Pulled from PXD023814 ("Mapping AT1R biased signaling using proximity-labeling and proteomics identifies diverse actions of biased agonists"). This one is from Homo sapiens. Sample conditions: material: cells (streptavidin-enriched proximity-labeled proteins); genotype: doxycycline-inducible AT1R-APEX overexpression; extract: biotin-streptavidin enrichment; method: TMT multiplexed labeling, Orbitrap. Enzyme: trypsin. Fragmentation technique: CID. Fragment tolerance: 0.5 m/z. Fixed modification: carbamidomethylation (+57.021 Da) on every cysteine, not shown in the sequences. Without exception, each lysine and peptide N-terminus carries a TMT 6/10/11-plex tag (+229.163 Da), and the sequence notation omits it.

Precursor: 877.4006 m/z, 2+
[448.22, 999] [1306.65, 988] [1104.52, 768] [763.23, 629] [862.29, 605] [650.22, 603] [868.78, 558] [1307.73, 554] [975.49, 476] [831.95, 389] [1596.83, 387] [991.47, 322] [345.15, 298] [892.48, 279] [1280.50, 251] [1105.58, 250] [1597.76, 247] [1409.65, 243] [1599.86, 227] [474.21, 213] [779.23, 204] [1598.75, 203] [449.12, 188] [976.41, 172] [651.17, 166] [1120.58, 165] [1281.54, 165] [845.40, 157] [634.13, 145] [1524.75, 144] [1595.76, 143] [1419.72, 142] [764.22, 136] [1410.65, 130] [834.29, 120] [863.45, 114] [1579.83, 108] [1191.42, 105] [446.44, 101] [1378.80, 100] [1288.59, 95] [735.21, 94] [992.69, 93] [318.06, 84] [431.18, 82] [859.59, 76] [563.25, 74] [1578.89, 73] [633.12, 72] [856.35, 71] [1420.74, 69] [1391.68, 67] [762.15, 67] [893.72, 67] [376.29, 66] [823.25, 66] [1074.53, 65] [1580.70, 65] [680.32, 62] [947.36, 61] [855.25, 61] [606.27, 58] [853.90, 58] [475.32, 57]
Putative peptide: DECEVLESDLCR - very strong, 99%
Mods: only the fixed ones; Molecular formula: C67[13C]4H117N18[15N]O28S2; Monoisotopic mass: 1752.7861 Da; Precursor error: +0.3 ppm; Share of listed intensity explained: 79%; Backbone bonds with an ion: 11 of 11; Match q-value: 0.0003; Protein: Tyrosine-protein kinase transmembrane receptor ROR2 (ROR2, Q01974)
Peaks accounted for:
[448.22, 999][y_3] [1306.65, 988][b_9] [1104.52, 768][b_7] [763.23, 629][b_4] [862.29, 605][b_5] [650.22, 603][y_5] [868.78, 558][prec-H2O++] [1307.73, 554][b_9 13C] [975.49, 476][b_6] [831.95, 389][?] [1596.83, 387][?] [991.47, 322][y_8] [345.15, 298][b_1] [892.48, 279][y_7] [1280.50, 251][y_10] [1105.58, 250][b_7 13C] [1597.76, 247][?] [1409.65, 243][y_11] [1599.86, 227][?] [474.21, 213][b_2] [779.23, 204][y_6] [1598.75, 203][?] [449.12, 188][y_3 13C] [976.41, 172][b_6 13C] [651.17, 166][y_5 13C] [1120.58, 165][y_9] [1281.54, 165][y_10 13C] [845.40, 157][?] [634.13, 145][b_3] [1524.75, 144][?] [1595.76, 143][?] [1419.72, 142][b_10] [764.22, 136][b_4 13C] [1410.65, 130][y_11 13C] [834.29, 120][a_5] [863.45, 114][b_5 13C] [1579.83, 108][b_11] [1191.42, 105][b_8] [446.44, 101][?] [1378.80, 100][?] [1288.59, 95][b_9-H2O] [735.21, 94][a_4] [992.69, 93][?] [318.06, 84][y_2-NH3] [431.18, 82][y_3-NH3] [859.59, 76][?] [563.25, 74][y_4] [1578.89, 73][?] [633.12, 72][y_5-NH3] [856.35, 71][?] [1420.74, 69][b_10 13C] [1391.68, 67][?] [762.15, 67][y_6-NH3] [893.72, 67][?] [376.29, 66][?] [823.25, 66][?] [1074.53, 65][?] [1580.70, 65][b_11 13C] [680.32, 62][?] [947.36, 61][a_6] [855.25, 61][?] [606.27, 58][a_3] [853.90, 58][?] [475.32, 57][b_2 13C]